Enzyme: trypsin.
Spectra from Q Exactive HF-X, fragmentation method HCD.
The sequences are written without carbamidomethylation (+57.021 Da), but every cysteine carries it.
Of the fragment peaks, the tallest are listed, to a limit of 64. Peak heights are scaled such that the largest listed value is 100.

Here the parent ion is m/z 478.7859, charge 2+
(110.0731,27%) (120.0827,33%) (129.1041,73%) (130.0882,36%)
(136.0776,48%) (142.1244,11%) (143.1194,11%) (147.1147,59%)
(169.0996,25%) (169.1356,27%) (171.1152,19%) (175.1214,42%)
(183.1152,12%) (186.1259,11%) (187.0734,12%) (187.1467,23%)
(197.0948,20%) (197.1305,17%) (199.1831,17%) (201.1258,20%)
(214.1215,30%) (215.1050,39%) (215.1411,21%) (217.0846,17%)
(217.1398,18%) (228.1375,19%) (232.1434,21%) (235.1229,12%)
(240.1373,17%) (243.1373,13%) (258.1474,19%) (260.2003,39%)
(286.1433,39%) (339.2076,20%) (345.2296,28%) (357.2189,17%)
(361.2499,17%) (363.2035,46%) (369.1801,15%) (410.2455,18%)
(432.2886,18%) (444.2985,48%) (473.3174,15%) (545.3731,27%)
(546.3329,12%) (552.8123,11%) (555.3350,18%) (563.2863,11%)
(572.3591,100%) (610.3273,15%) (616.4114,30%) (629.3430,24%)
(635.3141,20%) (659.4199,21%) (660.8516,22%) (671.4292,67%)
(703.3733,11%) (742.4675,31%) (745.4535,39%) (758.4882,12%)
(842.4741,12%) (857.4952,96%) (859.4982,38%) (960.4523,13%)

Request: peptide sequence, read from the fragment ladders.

The precursor has m/z 478.7859 and charge 2+, which gives a neutral mass of 955.557 Da.

y series read C-terminus first; origin at water plus a proton (19.018):
y1 175.1214: +156.1036 = R
y2 232.1434: +57.0220 = G
y3 345.2296: +113.0862 = L/I
y4 444.2985: +99.0689 = V
y5 572.3591: +128.0606 = Q
y6 671.4292: +99.0701 = V
y7 742.4675: +71.0383 = A
y8 857.4952: +115.0277 = a mass that would fit D
Step from the final y ion to the whole peptide (MH+): 99.07 = V

The b-ion series, read from the N-terminus, with a start of 1.007 (one proton):
b2 215.1050: +214.0977 = tentatively D + V, order unknown
b3 286.1433: +71.0383 = A

What the steps support is V(115.0277 Da)AVQVLGR; they leave the rest open. I and L are not distinguished.

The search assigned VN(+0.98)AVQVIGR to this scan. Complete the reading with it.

The gap of 115.0277 is N(+0.98), calculated 115.027.
Whole peptide: calculated 955.545 Da, measured 955.557.

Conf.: near certain
Fragment matches: y1 (175.1214), b2-18 (197.0948), b2 (215.1050), y2 (232.1434), a3 (258.1474), b3 (286.1433), y3 (345.2296), y4 (444.2985), y5-17 (555.3350), y5 (572.3591), y6 (671.4292), y7 (742.4675), y8 (857.4952)